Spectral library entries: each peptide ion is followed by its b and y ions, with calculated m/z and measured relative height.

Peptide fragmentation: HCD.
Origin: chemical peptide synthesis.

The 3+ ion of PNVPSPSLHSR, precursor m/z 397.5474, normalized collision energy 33
- 175.119 / 28 (y1)
- 200.109 / 12 (y3^2+)
- 212.103 / 100 (b2)
- 256.651 / 1 (y4^2+)
- 262.151 / 16 (y2)
- 300.167 / 4 (y5^2+)
- 311.171 / 23 (b3)
- 348.693 / 73 (y6^2+)
- 392.209 / 19 (y7^2+)
- 399.210 / 35 (y3)
- 408.224 / 1 (b4)
- 440.735 / 12 (y8^2+)
- 490.270 / 1 (y9^2+)
- 495.256 / 9 (b5)
- 512.294 / 23 (y4)
- 599.326 / 40 (y5)
- 679.341 / 6 (b7)
- 696.379 / 84 (y6)
- 783.411 / 31 (y7)
- 880.464 / 32 (y8)

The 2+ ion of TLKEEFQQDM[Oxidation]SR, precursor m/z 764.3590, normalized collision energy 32
- 175.119 / 9 (y1)
- 215.139 / 15 (b2)
- 262.151 / 8 (y2)
- 343.234 / 8 (b3)
- 409.186 / 22 (y3)
- 472.277 / 35 (b4)
- 524.213 / 15 (y4)
- 601.319 / 17 (b5)
- 652.272 / 21 (y5)
- 657.293 / 100 (y10^2+)
- 713.835 / 8 (y11^2+)
- 748.388 / 6 (b6)
- 780.331 / 28 (y6)
- 876.446 / 4 (b7)
- 927.399 / 44 (y7)
- 1056.442 / 50 (y8)
- 1119.532 / 3 (b9)
- 1185.484 / 68 (y9)
- 1313.579 / 20 (y10)

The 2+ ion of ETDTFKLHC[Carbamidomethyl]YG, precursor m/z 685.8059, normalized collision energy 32
- 231.098 / 24 (b2)
- 239.103 / 36 (y2)
- 346.124 / 13 (b3)
- 399.133 / 85 (y3)
- 447.172 / 17 (b4)
- 486.743 / 28 (b8^2+)
- 536.192 / 100 (y4)
- 566.758 / 27 (b9^2+)
- 570.761 / 31 (y9^2+)
- 621.285 / 23 (y10^2+)
- 777.371 / 71 (y6)
- 835.420 / 27 (b7)
- 924.440 / 51 (y7)
- 972.479 / 47 (b8)
- 1025.487 / 43 (y8)
- 1140.514 / 61 (y9)

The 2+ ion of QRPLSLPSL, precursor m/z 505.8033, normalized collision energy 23
- 132.102 / 3 (y1)
- 219.134 / 2 (y2)
- 285.167 / 5 (b2)
- 291.672 / 1 (b5^2+)
- 316.187 / 78 (y3)
- 348.214 / 4 (b6^2+)
- 382.220 / 1 (b3)
- 396.740 / 13 (b7^2+)
- 429.271 / 4 (y4)
- 440.256 / 8 (b8^2+)
- 495.304 / 3 (b4)
- 516.303 / 1 (y5)
- 582.336 / 7 (b5)
- 695.420 / 100 (b6)
- 726.440 / 4 (y7)
- 879.505 / 6 (b8)
- 882.541 / 1 (y8)

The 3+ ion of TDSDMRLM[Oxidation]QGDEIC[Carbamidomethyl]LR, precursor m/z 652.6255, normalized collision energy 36
- 175.119 / 59 (y1)
- 217.082 / 100 (b2)
- 288.203 / 8 (y2)
- 448.234 / 40 (y3)
- 561.318 / 43 (y4)
- 690.360 / 76 (y5)
- 706.282 / 16 (b6)
- 769.368 / 60 (y12^2+)
- 805.387 / 32 (y6)
- 826.881 / 17 (y13^2+)
- 862.409 / 73 (y7)
- 870.397 / 60 (y14^2+)
- 927.911 / 24 (y15^2+)
- 990.467 / 28 (y8)